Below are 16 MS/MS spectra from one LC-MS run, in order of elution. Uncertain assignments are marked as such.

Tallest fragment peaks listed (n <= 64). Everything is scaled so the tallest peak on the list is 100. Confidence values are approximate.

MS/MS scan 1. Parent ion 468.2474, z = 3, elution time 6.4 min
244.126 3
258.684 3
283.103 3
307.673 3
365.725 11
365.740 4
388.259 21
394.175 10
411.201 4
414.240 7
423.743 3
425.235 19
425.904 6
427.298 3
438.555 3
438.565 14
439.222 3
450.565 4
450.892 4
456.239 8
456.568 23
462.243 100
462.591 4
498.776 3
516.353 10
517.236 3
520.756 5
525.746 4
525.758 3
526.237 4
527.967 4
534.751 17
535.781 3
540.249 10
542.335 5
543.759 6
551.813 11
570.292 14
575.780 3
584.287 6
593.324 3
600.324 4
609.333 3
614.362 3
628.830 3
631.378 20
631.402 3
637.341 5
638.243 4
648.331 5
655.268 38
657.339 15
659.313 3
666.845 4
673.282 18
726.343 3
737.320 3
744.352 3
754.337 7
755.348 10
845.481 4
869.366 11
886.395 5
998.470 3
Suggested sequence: EGNKEDVDKAVKA
Reliability: very high
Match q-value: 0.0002
What each peak is: 388.259 = y4, 516.353 = y5 +K, 258.684 = y5²⁺, 631.378 = y6 +D, 365.725 = y7²⁺ +V, 845.481 = y8 +D, 551.813 = y10²⁺ +KE, 637.341 = y12²⁺ +GN, 425.235 = y12³⁺, 673.282 = b6, 543.759 = b10²⁺, 657.339 = b12²⁺ +VK, 614.362 = y6-NH3, 414.240 = y8-H2O²⁺, 600.324 = y11-NH3²⁺, 628.830 = y12-NH3²⁺, 283.103 = b3-H2O, 411.201 = b4-H2O, 540.249 = b5-H2O, 655.268 = b6-H2O, 754.337 = b7-H2O, 869.366 = b8-H2O, 534.751 = b10-H2O²⁺, 584.287 = b11-H2O²⁺, 648.331 = b12-H2O²⁺, 462.243 = precursor-H2O³⁺

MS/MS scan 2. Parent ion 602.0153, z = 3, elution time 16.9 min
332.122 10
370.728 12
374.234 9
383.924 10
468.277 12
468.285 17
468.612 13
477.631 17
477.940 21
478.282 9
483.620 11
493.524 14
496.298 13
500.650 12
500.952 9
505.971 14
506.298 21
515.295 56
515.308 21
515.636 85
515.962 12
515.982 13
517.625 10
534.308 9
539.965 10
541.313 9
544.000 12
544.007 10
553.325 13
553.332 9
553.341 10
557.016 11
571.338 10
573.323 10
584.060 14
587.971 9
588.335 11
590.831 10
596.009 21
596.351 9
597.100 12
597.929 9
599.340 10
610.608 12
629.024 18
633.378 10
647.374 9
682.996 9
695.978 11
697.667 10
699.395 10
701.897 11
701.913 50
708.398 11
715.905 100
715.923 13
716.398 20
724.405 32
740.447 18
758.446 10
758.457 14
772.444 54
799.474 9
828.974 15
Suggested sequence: PVRKQDTQRALHLLE
Reliability: high
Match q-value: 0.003
What each peak is: 374.234 = y3 +LLE, 724.405 = b6, 590.831 = b10²⁺, 647.374 = b11²⁺ +L, 715.905 = b12²⁺ +H, 772.444 = b13²⁺ +L, 828.974 = b14²⁺ +L, 596.009 = precursor-H2O³⁺

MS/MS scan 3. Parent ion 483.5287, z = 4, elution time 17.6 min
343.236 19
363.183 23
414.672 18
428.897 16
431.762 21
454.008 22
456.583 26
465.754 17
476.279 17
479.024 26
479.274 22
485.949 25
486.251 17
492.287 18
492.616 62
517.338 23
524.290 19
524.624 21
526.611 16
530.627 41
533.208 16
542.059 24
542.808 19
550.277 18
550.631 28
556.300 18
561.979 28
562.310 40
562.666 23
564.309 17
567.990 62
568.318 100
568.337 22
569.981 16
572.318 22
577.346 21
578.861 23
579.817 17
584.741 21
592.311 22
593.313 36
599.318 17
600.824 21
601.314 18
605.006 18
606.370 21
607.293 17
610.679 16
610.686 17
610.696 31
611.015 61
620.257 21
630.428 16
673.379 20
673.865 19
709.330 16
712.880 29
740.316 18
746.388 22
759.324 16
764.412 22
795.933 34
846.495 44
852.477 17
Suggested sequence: TKLDLRDDKDTIEKLK
Reliability: high
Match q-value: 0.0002
What each peak is: 517.338 = y4, 630.428 = y5 +I, 846.495 = y7 +DT, 567.990 = y14³⁺, 610.679 = y15³⁺ +K, 343.236 = b3 +TKL, 600.824 = b10²⁺, 592.311 = b10-NH3²⁺, 479.024 = precursor-H2O⁴⁺, 479.274 = precursor-NH3⁴⁺

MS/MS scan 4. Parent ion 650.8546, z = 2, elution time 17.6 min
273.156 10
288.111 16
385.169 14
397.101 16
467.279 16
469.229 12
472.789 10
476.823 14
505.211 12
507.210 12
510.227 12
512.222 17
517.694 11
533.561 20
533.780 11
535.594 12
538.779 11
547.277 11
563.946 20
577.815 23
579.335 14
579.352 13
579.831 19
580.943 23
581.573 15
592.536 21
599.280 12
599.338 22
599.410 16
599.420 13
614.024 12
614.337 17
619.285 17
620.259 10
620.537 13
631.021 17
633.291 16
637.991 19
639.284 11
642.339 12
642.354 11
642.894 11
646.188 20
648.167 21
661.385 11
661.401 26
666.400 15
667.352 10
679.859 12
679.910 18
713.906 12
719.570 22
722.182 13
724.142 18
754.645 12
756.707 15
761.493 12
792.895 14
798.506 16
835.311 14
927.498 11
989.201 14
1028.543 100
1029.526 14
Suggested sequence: GSKPTVILHGYE
Reliability: high
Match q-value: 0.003
What each peak is: 505.211 = y4, 1028.543 = y9, 273.156 = b3 +GSK, 467.279 = b9²⁺, 642.339 = precursor-NH3²⁺

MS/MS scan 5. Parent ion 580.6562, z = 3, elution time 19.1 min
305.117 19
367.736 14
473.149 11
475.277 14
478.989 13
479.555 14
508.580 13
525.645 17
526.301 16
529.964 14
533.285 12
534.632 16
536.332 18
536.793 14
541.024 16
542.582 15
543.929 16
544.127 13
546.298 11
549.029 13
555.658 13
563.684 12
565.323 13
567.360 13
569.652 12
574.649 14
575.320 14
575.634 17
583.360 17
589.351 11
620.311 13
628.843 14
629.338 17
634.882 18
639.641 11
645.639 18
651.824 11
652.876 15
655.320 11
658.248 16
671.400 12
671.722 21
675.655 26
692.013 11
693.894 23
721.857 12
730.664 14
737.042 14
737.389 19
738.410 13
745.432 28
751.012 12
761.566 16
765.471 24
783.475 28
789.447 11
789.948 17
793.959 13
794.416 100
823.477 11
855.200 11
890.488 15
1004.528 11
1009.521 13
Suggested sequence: YSGKKPATLGSNTRLF
Reliability: high
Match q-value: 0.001
What each peak is: 737.389 = y6, 794.416 = y7 +G, 652.876 = y12²⁺, 745.432 = y14²⁺ +GK, 526.301 = y15³⁺ +S, 890.488 = y8-NH3, 546.298 = b5-H2O, 536.793 = b11-H2O²⁺, 574.649 = precursor-H2O³⁺

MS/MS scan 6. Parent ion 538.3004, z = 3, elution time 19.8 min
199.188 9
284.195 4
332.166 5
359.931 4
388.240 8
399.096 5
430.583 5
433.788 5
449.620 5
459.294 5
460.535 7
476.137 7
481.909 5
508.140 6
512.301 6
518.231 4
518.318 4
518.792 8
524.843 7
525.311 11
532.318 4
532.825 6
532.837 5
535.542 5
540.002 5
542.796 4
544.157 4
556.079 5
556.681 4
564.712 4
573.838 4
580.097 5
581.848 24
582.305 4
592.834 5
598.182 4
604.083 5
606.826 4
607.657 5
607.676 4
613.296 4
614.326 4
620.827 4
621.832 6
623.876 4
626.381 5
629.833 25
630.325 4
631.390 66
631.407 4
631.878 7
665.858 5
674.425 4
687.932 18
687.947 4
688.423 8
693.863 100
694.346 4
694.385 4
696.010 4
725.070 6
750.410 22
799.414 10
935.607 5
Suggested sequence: IIGAPFSKGQPRGGVE
Reliability: high
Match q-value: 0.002
What each peak is: 614.326 = y6, 799.414 = y8 +GQ, 629.833 = y12²⁺, 693.863 = y14²⁺ +GA, 750.410 = y15²⁺ +I, 284.195 = b3 +IIG, 620.827 = y12-H2O²⁺

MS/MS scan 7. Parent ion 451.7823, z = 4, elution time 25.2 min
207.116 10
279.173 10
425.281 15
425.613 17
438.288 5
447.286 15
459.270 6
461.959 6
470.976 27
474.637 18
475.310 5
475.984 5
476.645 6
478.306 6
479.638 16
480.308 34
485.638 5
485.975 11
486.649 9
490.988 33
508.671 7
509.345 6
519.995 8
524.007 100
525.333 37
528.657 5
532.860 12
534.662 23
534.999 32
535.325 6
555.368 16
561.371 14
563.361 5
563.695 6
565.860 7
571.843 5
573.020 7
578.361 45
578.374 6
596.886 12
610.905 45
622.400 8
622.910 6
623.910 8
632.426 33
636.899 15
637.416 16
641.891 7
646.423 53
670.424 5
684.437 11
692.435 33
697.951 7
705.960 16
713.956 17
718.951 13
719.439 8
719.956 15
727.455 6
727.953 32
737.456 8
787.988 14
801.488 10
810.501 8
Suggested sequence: AYVARLSARPKIKAFL
Reliability: very high
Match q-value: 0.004
What each peak is: 279.173 = y2 +FL, 478.306 = y4 +KA, 565.860 = y10²⁺, 622.400 = y11²⁺ +L, 490.988 = y13³⁺ +AR, 524.007 = y14³⁺ +V, 578.361 = y15³⁺ +Y, 727.953 = b13²⁺, 485.638 = b13³⁺, 727.455 = y13-NH3²⁺, 718.951 = b13-H2O²⁺, 719.439 = b13-NH3²⁺, 207.116 = a2, 447.286 = precursor-H2O⁴⁺

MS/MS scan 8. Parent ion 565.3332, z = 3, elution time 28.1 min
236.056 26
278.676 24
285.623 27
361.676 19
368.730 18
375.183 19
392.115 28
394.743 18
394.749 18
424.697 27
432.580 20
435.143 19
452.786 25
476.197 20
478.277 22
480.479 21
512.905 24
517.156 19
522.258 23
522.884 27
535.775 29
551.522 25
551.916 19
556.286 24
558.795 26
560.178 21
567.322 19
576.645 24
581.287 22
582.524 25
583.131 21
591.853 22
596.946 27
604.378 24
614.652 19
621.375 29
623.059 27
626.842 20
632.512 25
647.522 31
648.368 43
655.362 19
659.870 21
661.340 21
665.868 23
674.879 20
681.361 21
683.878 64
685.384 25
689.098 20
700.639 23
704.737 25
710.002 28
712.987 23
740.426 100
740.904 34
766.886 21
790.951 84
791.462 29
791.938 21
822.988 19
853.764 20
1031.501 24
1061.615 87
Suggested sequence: LTLAPHPFNVTISKR
Reliability: high
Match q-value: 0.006
What each peak is: 604.378 = y5, 1061.615 = y9, 648.368 = y11²⁺ +PH, 683.878 = y12²⁺ +A, 740.426 = y13²⁺ +L, 790.951 = y14²⁺ +T, 674.879 = y12-H2O²⁺

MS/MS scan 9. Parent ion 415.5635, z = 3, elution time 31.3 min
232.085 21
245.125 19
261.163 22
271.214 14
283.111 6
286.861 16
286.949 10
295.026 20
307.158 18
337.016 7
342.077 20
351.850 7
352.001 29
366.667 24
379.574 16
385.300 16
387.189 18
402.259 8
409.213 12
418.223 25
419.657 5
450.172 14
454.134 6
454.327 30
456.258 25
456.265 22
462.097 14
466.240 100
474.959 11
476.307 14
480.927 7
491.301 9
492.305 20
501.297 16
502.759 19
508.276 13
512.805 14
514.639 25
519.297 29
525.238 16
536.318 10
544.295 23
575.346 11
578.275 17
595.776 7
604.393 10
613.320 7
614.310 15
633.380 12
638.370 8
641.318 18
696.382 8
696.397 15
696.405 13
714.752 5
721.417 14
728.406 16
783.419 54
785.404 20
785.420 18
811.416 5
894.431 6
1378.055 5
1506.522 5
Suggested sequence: GYIKGIFGFRS
Reliability: very high
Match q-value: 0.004
What each peak is: 409.213 = y3 +FRS, 466.240 = y4 +G, 613.320 = y5 +F, 307.158 = y5²⁺, 783.419 = y7 +GI, 456.258 = y8²⁺ +K, 512.805 = y9²⁺ +I, 519.297 = b5, 245.125 = y2-NH3, 491.301 = a5

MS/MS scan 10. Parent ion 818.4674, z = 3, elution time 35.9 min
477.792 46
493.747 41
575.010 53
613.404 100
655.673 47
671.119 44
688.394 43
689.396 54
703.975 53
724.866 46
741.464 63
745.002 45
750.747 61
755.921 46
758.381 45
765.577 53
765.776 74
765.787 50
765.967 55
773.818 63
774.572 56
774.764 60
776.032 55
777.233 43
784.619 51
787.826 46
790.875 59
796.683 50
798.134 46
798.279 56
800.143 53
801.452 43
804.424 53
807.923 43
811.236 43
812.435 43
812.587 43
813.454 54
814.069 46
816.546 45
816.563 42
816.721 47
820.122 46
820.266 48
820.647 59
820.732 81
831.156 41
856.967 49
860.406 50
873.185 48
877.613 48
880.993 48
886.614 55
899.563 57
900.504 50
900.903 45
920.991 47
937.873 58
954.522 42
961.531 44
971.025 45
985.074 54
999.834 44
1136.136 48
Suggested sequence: IAGNM[Oxidation]GLAMKLQNLQLQPGKAKL
Reliability: low
Competing matches: IAGNMGLAM[Oxidation]KLQNLQLQPGKAKL - very low
The fragments leave the site open.
What each peak is for the leading candidate: 613.404 = y6, 741.464 = y7 +Q, 856.967 = b16²⁺, 920.991 = b17²⁺ +Q, 493.747 = b10-NH3²⁺

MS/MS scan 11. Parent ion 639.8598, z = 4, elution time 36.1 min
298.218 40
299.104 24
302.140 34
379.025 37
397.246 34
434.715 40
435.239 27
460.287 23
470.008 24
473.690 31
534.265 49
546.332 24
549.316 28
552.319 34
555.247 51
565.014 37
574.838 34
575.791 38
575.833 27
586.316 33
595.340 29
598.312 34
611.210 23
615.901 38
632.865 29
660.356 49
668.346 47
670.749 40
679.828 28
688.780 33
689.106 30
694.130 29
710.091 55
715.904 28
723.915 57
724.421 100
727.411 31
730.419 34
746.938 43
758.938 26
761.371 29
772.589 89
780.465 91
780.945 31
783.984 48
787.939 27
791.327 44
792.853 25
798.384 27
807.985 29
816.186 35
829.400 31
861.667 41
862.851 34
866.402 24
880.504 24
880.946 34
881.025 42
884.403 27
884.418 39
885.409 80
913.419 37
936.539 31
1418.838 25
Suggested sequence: RDAPDIESILALNPRVQAHATLR
Reliability: high
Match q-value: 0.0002
What each peak is: 460.287 = y4, 574.838 = y10²⁺, 723.915 = y13²⁺ +ALN, 780.465 = y14²⁺ +L, 880.504 = y16²⁺ +SI, 555.247 = b5, 668.346 = b6 +I, 884.418 = b8 +ES, 936.539 = y17-NH3²⁺, 866.402 = b8-H2O, 724.421 = y13²⁺ isotope

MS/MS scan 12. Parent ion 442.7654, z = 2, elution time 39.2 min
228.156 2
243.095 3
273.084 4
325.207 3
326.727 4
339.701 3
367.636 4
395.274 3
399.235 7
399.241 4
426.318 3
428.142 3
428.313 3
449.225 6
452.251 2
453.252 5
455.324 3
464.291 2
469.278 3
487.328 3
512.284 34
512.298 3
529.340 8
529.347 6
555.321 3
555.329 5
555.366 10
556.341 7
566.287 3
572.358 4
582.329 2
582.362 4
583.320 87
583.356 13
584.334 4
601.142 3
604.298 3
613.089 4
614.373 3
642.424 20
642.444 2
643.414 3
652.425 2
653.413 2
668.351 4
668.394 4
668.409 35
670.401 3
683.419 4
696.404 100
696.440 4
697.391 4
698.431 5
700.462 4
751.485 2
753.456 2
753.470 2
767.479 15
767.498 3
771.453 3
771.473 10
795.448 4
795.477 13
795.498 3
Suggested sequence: [Acetyl]-AELRALVA
Reliability: very high
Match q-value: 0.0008
What each peak is: 529.347 = y5, 642.424 = y6 +L, 771.473 = y7 +E, 243.095 = b2 +[Acetyl]-AE, 512.284 = b4 +LR, 583.320 = b5 +A, 696.404 = b6 +L, 795.477 = b7 +V, 753.456 = y7-H2O, 566.287 = b5-NH3, 339.701 = b6-H2O²⁺, 555.329 = a5, 668.409 = a6, 767.479 = a7, 399.235 = int(ELR)

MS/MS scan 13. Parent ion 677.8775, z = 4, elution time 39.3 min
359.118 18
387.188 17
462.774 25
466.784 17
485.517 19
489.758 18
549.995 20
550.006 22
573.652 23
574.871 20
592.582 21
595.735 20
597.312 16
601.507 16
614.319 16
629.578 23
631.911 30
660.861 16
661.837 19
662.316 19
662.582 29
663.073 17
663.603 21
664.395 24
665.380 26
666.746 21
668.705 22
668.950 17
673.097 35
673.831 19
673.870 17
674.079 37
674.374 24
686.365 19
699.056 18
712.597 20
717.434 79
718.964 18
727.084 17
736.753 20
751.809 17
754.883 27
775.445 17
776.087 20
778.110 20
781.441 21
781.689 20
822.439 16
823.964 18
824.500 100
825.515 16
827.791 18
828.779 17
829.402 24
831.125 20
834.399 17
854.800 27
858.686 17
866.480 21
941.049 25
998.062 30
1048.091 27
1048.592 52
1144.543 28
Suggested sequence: LNGDTITNTMTLGDIVYKRVSKRI
Reliability: high
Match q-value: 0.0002
What each peak is: 574.871 = y9²⁺, 717.434 = y12²⁺ +GDI, 824.500 = y14²⁺ +TL, 550.006 = y14³⁺, 665.380 = y17³⁺ +NTM, 1048.091 = y18²⁺ +T, 699.056 = y18³⁺, 736.753 = y19³⁺ +I, 827.791 = y22³⁺ +GDT, 614.319 = b6, 829.402 = b8 +TN, 1144.543 = b11-H2O, 387.188 = int(GDTI), 1048.592 = y18²⁺ isotope

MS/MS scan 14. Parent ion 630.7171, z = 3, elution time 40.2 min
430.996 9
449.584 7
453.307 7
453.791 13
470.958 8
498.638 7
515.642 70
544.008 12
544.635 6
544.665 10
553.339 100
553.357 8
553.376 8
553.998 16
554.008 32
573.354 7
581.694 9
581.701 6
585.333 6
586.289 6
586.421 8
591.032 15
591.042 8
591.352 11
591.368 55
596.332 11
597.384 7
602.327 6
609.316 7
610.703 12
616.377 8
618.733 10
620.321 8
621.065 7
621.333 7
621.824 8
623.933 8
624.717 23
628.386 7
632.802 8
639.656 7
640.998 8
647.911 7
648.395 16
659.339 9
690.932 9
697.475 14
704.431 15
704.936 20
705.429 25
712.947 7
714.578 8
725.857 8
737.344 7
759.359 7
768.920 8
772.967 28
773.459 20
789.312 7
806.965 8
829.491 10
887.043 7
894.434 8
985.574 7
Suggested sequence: TVRIVKHAFEIIHLLT
Reliability: high
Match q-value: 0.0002
What each peak is: 985.574 = y8, 697.475 = b6, 591.352 = b10²⁺, 704.431 = b12²⁺ +II, 772.967 = b13²⁺ +H, 829.491 = b14²⁺ +L, 624.717 = precursor-H2O³⁺, 704.936 = b12²⁺ isotope

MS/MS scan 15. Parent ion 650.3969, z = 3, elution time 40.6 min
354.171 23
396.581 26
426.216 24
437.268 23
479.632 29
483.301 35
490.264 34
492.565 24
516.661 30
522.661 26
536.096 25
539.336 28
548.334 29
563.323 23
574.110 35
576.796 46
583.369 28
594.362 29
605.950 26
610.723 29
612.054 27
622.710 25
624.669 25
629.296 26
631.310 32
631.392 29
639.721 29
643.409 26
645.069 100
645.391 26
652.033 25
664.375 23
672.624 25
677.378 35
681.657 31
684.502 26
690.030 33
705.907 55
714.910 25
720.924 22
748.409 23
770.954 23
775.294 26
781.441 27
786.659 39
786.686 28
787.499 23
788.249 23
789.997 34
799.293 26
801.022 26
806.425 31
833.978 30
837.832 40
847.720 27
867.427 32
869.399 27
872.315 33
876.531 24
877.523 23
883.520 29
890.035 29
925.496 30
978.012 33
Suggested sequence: GLLKPGGHLVTLVTLRFQ
Reliability: high
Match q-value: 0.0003
What each peak is: 563.323 = y4, 664.375 = y5 +T, 876.531 = y7 +LV, 720.924 = y13²⁺, 890.035 = y16²⁺ +LKP, 437.268 = b9²⁺, 643.409 = b13²⁺

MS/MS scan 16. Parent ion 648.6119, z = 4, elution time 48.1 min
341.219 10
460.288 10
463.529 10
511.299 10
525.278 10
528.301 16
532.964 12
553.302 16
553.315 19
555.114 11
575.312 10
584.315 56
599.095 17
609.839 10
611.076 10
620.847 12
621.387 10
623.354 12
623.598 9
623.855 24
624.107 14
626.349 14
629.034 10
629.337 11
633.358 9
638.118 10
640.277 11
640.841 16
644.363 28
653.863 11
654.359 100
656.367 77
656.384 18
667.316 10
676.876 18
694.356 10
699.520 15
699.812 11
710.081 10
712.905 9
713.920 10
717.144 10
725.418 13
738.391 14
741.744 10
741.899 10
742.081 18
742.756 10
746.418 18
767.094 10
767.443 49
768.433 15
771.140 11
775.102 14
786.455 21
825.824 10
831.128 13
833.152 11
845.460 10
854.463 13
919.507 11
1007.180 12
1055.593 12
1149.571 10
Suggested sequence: TPAVHASLDKFLASVSTVLTSKYR
Reliability: low
Competing matches: TPAVHASLDKFIASVSTVLTSKYR - low
The sequence fits with Ile and with Leu.
What each peak is for the leading candidate: 553.315 = y4, 654.359 = y5 +T, 767.443 = y6 +L, 620.847 = y11²⁺, 656.367 = y12²⁺ +A, 712.905 = y13²⁺ +L, 786.455 = y14²⁺ +F, 741.744 = y20³⁺, 584.315 = b11²⁺, 640.841 = b12²⁺ +L, 575.312 = b11-H2O²⁺, 854.463 = b17-H2O²⁺, 644.363 = precursor-NH3⁴⁺, 742.081 = y20³⁺ isotope

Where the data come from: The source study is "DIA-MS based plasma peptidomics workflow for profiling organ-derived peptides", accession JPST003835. Sample from Mus musculus. Sample conditions: material: liver; extract: endogenous peptide extract. Enzyme field: none; sample not digested. Run on timsTOF HT.